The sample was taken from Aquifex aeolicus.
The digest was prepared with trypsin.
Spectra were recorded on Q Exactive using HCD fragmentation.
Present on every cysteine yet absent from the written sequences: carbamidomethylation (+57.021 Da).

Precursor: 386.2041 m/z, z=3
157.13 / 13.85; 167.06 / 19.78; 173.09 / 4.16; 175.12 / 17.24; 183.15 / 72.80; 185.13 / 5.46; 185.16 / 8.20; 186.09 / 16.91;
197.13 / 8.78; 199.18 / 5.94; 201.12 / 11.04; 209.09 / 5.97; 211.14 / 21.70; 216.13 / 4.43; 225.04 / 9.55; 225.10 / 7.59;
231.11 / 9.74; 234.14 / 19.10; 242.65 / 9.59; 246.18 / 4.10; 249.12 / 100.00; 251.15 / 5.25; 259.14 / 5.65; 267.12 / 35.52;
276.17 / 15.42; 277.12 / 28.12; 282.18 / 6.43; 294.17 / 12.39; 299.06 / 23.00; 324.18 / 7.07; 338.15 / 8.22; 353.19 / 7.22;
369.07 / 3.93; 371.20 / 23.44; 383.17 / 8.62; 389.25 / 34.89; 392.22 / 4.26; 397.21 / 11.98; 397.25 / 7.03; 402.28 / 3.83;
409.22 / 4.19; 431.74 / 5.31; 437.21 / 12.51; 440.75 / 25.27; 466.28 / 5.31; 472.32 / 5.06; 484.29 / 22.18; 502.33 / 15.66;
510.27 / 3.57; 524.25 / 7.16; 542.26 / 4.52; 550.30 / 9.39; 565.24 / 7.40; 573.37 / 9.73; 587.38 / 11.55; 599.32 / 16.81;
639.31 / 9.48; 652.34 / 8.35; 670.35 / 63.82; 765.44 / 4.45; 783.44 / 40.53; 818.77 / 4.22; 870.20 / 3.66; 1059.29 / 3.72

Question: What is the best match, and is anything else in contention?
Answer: FEPLADIHSK
Confidence: 0.99

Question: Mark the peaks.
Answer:
157.13  internal-LA-CO
183.15  internal-PL-CO
185.13  internal-LA
211.14  internal-PL
216.13  y2-H2O
225.10  internal-HS
234.14  y2
242.65  y4^2
249.12  a2
251.15  internal-IH
277.12  b2
282.18  internal-PLA
294.17  y8^3
353.19  y3-H2O
371.20  y3
392.22  y7^2
397.21  internal-PLAD
431.74  y8-H2O^2
437.21  internal-ADIH
440.75  y8^2
466.28  y4-H2O
484.29  y4
599.32  y5
652.34  y6-H2O
670.35  y6
783.44  y7